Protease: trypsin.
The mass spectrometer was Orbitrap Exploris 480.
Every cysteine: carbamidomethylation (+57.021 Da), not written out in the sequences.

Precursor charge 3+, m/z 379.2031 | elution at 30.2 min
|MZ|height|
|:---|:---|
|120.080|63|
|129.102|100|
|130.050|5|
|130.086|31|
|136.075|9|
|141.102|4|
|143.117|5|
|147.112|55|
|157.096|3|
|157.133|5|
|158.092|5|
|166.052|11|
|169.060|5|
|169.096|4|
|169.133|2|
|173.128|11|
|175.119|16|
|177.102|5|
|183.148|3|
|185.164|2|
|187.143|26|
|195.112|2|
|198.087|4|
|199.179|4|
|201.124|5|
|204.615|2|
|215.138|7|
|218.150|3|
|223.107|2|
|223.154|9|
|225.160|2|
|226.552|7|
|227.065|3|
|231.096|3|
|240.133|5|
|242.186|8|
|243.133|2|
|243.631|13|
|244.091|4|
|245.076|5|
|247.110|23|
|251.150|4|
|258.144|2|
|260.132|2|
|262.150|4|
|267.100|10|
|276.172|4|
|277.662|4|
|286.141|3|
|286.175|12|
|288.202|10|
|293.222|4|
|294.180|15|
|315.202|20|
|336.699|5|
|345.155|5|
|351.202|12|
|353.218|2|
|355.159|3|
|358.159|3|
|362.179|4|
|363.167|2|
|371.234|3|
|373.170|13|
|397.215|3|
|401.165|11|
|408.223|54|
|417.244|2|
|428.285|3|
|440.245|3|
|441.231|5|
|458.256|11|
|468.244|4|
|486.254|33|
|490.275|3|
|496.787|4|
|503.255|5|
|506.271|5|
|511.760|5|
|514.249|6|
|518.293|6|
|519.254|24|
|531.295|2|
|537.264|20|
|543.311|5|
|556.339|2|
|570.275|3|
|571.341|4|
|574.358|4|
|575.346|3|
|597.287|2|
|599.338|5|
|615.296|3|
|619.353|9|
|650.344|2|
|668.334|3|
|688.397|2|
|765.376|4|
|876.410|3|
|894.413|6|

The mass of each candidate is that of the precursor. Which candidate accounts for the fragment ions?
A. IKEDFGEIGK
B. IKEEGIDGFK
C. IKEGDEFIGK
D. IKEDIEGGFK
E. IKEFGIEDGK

Which one? D, IKEDIEGGFK. Matched fragment ions of the b and y series: 9 for A, 8 for B, 6 for C, 14 for D and 8 for E.

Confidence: confident
Assignments: 147.112 = y1 | 294.180 = y2 | 351.202 = y3 | 408.223 = y4 | 204.615 = y4^2+ | 537.264 = y5 | 650.344 = y6 | 765.376 = y7 | 894.413 = y8 | 511.760 = y9^2+ | 242.186 = b2 | 486.254 = b4 | 243.631 = b4^2+ | 599.338 = b5 | 129.102 = y1-H2O | 130.086 = y1-NH3 | 519.254 = y5-H2O | 260.132 = y5-H2O^2+ | 876.410 = y8-H2O | 225.160 = b2-NH3 | 353.218 = b3-H2O | 468.244 = b4-H2O | 458.256 = a4 | 571.341 = a5 | 215.138 = int(IE-CO) | 227.065 = int(ED-H2O) | 240.133 = int(KE-H2O) | 243.133 = int(IE) | 244.091 = int(EGG) | 245.076 = int(ED) | 258.144 = int(KE) | 355.159 = int(KED-H2O) | 358.159 = int(EDI) | 373.170 = int(KED) | 120.080 = imm. F